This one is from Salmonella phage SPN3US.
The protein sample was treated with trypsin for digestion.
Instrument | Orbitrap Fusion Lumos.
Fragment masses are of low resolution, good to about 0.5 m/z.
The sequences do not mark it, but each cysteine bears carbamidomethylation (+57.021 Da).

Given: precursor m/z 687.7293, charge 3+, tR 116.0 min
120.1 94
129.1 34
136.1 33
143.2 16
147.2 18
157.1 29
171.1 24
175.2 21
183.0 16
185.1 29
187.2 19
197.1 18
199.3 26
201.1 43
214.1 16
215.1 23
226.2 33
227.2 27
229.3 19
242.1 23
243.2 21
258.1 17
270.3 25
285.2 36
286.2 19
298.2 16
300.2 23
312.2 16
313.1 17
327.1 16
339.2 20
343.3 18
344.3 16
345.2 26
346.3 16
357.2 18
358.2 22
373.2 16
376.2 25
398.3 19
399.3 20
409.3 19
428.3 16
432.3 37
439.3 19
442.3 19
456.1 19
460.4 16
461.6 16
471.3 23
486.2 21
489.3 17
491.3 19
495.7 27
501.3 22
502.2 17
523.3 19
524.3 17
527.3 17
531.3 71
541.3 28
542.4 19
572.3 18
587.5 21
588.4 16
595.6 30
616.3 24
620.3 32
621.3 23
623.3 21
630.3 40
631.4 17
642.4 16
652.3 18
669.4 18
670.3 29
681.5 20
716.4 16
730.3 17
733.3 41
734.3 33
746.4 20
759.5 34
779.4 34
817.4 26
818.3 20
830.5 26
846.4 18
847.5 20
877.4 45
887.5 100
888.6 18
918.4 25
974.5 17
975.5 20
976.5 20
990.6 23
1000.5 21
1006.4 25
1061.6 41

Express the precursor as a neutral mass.
The neutral mass is 2060.166 Da, from (m/z − 1.00728) × 3.

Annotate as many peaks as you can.
887.5: y9
120.1: immonium F
531.3: y5
877.4: b7
201.1: a2
1061.6: b9
630.3: y6
432.3: y4
759.5: y7
136.1: immonium Y
157.1: y1-H2O
830.5: y8
345.2: y3
616.3: b11^2
990.6: b8
215.1: y2-NH3
1000.5: y10
175.2: y1
439.3: b7^2
888.6: y9 isotope
631.4: y6 isotope
730.3: b6
716.4: b13^2
214.1: y2-H2O

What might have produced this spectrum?
DLYKPLFIALGAEVVSLGR
Reliability: 0.99

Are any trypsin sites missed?
There are none.

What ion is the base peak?
m/z 887.5 = y9; the last 9 residues (GAEVVSLGR), charge 1+.

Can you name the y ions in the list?
y1, y3, y4, y5, y6, y7, y8, y9 and y10.